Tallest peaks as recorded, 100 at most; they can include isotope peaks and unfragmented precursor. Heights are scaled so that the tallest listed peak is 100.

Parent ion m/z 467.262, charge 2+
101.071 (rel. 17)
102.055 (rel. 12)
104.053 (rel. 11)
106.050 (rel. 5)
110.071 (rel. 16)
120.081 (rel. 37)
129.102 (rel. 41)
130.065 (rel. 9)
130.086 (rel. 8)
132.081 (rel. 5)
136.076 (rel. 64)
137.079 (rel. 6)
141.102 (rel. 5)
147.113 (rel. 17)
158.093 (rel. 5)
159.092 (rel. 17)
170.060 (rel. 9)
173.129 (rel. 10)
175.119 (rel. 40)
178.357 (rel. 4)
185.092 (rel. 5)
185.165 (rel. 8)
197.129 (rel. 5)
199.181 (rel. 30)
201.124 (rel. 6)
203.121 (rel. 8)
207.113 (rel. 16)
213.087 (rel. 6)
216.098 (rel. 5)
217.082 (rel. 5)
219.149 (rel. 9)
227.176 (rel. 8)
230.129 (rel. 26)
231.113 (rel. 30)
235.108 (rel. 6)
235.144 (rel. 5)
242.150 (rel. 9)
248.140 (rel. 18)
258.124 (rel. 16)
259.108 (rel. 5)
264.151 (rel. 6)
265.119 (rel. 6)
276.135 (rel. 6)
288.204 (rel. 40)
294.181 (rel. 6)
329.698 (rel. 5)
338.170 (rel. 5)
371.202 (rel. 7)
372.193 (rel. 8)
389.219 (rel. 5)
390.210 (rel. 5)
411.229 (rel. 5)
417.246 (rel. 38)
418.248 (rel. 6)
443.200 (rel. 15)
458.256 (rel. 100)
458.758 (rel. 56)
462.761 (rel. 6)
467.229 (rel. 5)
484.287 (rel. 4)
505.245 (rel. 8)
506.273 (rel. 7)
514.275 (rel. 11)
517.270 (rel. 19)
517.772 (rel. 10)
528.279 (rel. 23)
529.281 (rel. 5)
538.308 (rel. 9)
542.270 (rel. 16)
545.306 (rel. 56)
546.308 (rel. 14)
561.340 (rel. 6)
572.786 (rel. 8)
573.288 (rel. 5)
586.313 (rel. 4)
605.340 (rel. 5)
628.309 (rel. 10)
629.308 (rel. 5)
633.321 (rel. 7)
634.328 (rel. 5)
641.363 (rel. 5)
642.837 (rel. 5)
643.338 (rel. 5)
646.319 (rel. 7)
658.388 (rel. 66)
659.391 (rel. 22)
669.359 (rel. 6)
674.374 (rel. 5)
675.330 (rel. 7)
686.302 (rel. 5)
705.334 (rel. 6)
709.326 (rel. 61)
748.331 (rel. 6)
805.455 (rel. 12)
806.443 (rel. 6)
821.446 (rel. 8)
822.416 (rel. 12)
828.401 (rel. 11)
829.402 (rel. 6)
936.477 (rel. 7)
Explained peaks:
* 101.071 = a(1)+
* 102.055 = imm(E)
* 120.081 = imm(F)
* 158.093 = y(1)-NH3+
* 175.119 = y(1)+
* 242.150 = int(LQ)
* 248.140 = a(2)+
* 258.124 = b(2)-H2O+
* 259.108 = b(2)-NH3+
* 264.151 = y(4)-H2O++
* 276.135 = b(2)+
* 288.204 = y(2)+
* 329.698 = y(5)++
* 372.193 = b(3)-NH3+
* 389.219 = b(3)+
* 417.246 = y(3)+
* 418.248 = y(3)+ 13C
* 458.256 = p-H2O++
* 458.758 = p-H2O++ 13C
* 528.279 = y(4)-NH3+
* 529.281 = y(4)-NH3+ 13C
* 545.306 = y(4)+
* 546.308 = y(4)+ 13C
* 628.309 = b(5)-H2O+
* 629.308 = b(5)-H2O+ 13C
* 641.363 = y(5)-NH3+
* 646.319 = b(5)+
* 658.388 = y(5)+
* 659.391 = y(5)+ 13C
* 805.455 = y(6)+
Likeliest peptide: QFLQEIR (secure)
Elemental formula: C42H68N12O12
Calculated mass: 932.5080 Da
Intensity explained: 47%
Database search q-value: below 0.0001
Neutral mass: 932.509 Da
Probable co-eluting peptide: NRDGVYEPDFEKLER, 4+, precursor 467.48. Ions: b(4)+ 443.200, b(5)+ 542.270, b(6)+ 705.334, y(7)+ 936.477

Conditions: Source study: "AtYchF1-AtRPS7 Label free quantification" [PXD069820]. Sample source (organism): Arabidopsis thaliana. The sample: material: whole seedlings; time: 11 days old. Proteins were cut into peptides with trypsin. The instrument was Orbitrap Fusion Lumos, and the fragmentation method was HCD.